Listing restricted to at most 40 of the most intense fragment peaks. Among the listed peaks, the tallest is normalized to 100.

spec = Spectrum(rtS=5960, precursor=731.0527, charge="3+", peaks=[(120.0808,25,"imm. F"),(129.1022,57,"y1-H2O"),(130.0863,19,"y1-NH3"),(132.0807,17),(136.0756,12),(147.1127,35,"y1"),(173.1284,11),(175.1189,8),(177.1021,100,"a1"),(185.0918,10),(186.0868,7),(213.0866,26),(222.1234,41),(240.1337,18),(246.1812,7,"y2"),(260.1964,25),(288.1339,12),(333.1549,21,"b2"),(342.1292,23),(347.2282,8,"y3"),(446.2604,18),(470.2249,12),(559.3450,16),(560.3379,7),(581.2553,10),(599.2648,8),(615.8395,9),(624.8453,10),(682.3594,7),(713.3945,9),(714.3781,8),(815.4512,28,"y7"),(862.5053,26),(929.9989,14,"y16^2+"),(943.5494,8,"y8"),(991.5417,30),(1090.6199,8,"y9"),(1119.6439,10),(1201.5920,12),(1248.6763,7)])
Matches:
- (+57.02)-FQANLDVQQFKPEEITVK - 0.35

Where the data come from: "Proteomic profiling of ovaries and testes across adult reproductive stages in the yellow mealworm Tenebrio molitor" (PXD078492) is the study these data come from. Organism of origin: Tenebrio molitor. Conditions of this sample: material: ovary; time: 1 days post-eclosion. Digestion enzyme: trypsin. Which instrument and fragmentation? Q Exactive HF and HCD.